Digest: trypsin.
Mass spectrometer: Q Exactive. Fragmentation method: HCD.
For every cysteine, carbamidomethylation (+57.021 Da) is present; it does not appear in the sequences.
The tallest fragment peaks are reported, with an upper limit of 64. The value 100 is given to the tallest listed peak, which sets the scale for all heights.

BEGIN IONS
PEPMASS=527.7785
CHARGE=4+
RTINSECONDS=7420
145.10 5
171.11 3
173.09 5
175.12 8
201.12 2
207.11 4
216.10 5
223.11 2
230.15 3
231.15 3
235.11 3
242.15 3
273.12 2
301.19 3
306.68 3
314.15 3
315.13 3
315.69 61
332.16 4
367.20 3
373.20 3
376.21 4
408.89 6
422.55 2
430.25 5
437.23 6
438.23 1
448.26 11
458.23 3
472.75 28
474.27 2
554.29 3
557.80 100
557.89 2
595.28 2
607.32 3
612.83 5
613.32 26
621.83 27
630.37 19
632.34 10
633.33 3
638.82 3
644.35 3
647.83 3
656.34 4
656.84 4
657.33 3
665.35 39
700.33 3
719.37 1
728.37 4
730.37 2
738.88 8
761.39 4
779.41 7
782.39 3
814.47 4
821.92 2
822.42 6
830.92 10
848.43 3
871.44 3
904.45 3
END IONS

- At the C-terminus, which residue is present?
  Arginine, written R.

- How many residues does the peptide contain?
  Length: 19 residues.

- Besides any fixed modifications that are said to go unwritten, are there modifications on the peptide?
  None to report.

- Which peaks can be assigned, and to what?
    175.12 y(1)
  630.37 y(5)
  315.69 y(5)++
  373.20 y(6)++
  437.23 y(7)++
  472.75 y(8)++
  557.80 y(10)++
  621.83 y(11)++
  665.35 y(12)++
  738.88 y(13)++
  782.39 y(14)++
  830.92 y(15)++
  554.29 y(15)+++
  904.45 y(16)++
  173.09 b(2)
  301.19 b(3)
  448.26 b(4)
  632.34 b(6)
  779.41 b(7)
  306.68 y(5)-H2O++
  728.37 y(6)-NH3
  612.83 y(11)-H2O++
  613.32 y(11)-NH3++
  656.34 y(12)-H2O++
  656.84 y(12)-NH3++
  730.37 y(13)-NH3++
  821.92 y(15)-H2O++
  822.42 y(15)-NH3++
  430.25 b(4)-H2O
  761.39 b(7)-H2O
  848.43 b(8)-H2O
  145.10 a(2)
  171.11 int(GL)
  207.11 int(SF-CO)
  216.10 int(SQ)
  230.15 int(TK)
  235.11 int(SF)
  242.15 int(GLA)
  273.12 int(SQG)
  314.15 int(FPS-H2O)
  315.13 int(AQD)
  332.16 int(FPS)

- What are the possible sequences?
  ATKFPSFSQGLAQDPTTRR
Certainty: firm

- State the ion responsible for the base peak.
  The peak at m/z 557.80 is the ion y(10)++, which here means the last 10 residues (GLAQDPTTRR), charge 2+.

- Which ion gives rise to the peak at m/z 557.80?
  Ion y(10)++ is the peak at m/z 557.80: the last 10 residues (GLAQDPTTRR), charge 2+.